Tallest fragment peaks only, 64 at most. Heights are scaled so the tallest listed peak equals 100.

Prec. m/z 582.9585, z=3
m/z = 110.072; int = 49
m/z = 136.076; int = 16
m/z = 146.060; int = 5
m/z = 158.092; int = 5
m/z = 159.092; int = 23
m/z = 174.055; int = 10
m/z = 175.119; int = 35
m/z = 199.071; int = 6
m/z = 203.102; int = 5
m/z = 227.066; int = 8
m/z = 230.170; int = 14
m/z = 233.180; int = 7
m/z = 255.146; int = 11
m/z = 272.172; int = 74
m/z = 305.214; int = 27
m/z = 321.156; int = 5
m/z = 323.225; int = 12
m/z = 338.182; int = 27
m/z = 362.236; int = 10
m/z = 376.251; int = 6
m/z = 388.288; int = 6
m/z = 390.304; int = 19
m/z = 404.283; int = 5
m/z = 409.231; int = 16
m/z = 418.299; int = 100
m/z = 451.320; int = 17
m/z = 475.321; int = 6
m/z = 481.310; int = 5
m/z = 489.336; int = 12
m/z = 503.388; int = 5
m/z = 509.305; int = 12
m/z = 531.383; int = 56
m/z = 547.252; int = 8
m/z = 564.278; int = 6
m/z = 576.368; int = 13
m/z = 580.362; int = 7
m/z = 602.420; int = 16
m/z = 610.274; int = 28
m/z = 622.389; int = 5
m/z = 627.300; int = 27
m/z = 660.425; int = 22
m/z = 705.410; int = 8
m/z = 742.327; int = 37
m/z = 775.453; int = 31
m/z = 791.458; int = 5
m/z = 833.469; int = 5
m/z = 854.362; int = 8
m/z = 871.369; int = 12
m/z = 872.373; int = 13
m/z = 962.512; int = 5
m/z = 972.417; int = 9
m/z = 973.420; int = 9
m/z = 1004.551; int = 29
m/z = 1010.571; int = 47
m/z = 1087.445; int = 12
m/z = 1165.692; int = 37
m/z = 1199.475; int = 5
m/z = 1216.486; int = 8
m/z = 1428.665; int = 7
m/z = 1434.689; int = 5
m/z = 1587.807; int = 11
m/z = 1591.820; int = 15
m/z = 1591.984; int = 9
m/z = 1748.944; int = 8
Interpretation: (tmtpro)-LIEDTEDW(diox)HPR (confidence 90%)
Mass error: -0.5 ppm; Bond coverage: 10 of 10; Protein: PDZ and LIM domain protein 5 isoform X1 (PDLIM5, A0A9F5IT30); Neutral mass: 1745.854 Da; Residues the ladder does not order: none
Assigned peaks:
m/z = 110.072; int = 49; ann = Imm-H
m/z = 136.076; int = 16; ann = ?
m/z = 146.060; int = 5; ann = ?
m/z = 158.092; int = 5; ann = y1-NH3
m/z = 159.092; int = 23; ann = Imm-W
m/z = 174.055; int = 10; ann = ?
m/z = 175.119; int = 35; ann = y1
m/z = 199.071; int = 6; ann = ?
m/z = 203.102; int = 5; ann = ?
m/z = 227.066; int = 8; ann = ?
m/z = 230.170; int = 14; ann = ?
m/z = 233.180; int = 7; ann = ?
m/z = 255.146; int = 11; ann = y2-NH3
m/z = 272.172; int = 74; ann = y2
m/z = 305.214; int = 27; ann = cleaved tag
m/z = 321.156; int = 5; ann = ?
m/z = 323.225; int = 12; ann = ?
m/z = 338.182; int = 27; ann = ?
m/z = 362.236; int = 10; ann = ?
m/z = 376.251; int = 6; ann = ?
m/z = 388.288; int = 6; ann = ?
m/z = 390.304; int = 19; ann = a1
m/z = 404.283; int = 5; ann = ?
m/z = 409.231; int = 16; ann = y3
m/z = 418.299; int = 100; ann = b1
m/z = 451.320; int = 17; ann = ?
m/z = 475.321; int = 6; ann = ?
m/z = 481.310; int = 5; ann = ?
m/z = 489.336; int = 12; ann = ?
m/z = 503.388; int = 5; ann = a2
m/z = 509.305; int = 12; ann = ?
m/z = 531.383; int = 56; ann = b2
m/z = 547.252; int = 8; ann = ?
m/z = 564.278; int = 6; ann = ?
m/z = 576.368; int = 13; ann = ?
m/z = 580.362; int = 7; ann = ?
m/z = 602.420; int = 16; ann = ?
m/z = 610.274; int = 28; ann = y4-NH3
m/z = 622.389; int = 5; ann = ?
m/z = 627.300; int = 27; ann = y4
m/z = 660.425; int = 22; ann = b3
m/z = 705.410; int = 8; ann = ?
m/z = 742.327; int = 37; ann = y5
m/z = 775.453; int = 31; ann = b4
m/z = 791.458; int = 5; ann = ?
m/z = 833.469; int = 5; ann = ?
m/z = 854.362; int = 8; ann = ?
m/z = 871.369; int = 12; ann = y6
m/z = 872.373; int = 13; ann = y6 iso1
m/z = 962.512; int = 5; ann = ?
m/z = 972.417; int = 9; ann = y7
m/z = 973.420; int = 9; ann = y7 iso1
m/z = 1004.551; int = 29; ann = ?
m/z = 1010.571; int = 47; ann = ?
m/z = 1087.445; int = 12; ann = y8
m/z = 1165.692; int = 37; ann = ?
m/z = 1199.475; int = 5; ann = ?
m/z = 1216.486; int = 8; ann = y9
m/z = 1428.665; int = 7; ann = ?
m/z = 1434.689; int = 5; ann = ?
m/z = 1587.807; int = 11; ann = ?
m/z = 1591.820; int = 15; ann = ?
m/z = 1591.984; int = 9; ann = ?
m/z = 1748.944; int = 8; ann = ?

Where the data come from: Sample species: Python bivittatus. Sample conditions: material: heart ventricle tissue; mixed: pooled feeding timepoints (TMT multiplex). Proteins were proteolysed with trypsin. The data come from Q Exactive HF-X. These are deconvoluted peaks, so an ion of higher charge, the precursor included, can appear at its 1+ m/z.